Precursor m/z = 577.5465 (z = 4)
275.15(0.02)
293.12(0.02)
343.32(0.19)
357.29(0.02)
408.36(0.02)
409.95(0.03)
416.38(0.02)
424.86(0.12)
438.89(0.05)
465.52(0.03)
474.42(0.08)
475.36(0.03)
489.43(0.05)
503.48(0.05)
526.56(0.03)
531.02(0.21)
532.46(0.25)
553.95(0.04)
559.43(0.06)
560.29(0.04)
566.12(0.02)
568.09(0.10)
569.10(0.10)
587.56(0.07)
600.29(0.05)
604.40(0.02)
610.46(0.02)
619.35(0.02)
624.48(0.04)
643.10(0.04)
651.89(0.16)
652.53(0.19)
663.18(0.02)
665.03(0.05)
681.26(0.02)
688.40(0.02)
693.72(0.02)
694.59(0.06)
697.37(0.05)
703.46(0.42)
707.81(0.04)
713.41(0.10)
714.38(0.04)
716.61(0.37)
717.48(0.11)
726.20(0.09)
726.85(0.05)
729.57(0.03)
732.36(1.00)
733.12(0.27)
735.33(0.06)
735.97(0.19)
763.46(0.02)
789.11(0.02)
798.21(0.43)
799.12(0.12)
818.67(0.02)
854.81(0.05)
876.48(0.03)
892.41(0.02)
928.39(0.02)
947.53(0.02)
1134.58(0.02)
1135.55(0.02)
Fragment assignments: y2 +KK = 275.15; y5 +EAE = 604.40; y8 +ETL = 947.53; y9^2 +L = 531.02; y10^2 +L = 587.56; y11^2 +E = 651.89; y12^2 +E = 716.61; y13^2 +Y = 798.21; y13^3 = 532.46; y17^3 = 703.46; y18^3 +S = 732.36; b5 = 600.29; b6 +I = 713.41; b7 +Y = 876.48; b9 +EE = 1134.58; b9^2 = 568.09; b10^2 +L = 624.48; y18-18^3 = 726.20; b6 13C = 714.38; b9 13C = 1135.55
Peptide: LSDHFIYEELLETLEAEKK
Probability: 99%
Monoisotopic mass: 2306.1682 Da | Share of listed intensity explained: 58% | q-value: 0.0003 | Neutral mass: 2306.157 Da

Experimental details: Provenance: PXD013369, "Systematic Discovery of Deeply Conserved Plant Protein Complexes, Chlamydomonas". Organism of origin: Chlamydomonas reinhardtii. Sample conditions: run type: fraction series; strain: UTEX 2337 (cell wall-less); material: whole cells; extract: nuclear extract (CelLytic PN kit); method: size exclusion fractionation (BioSep-SEC-s4000), Orbitrap Fusion; fraction: 34. The peptides result from digestion with trypsin. Fragment m/z values are accurate only to about 0.5.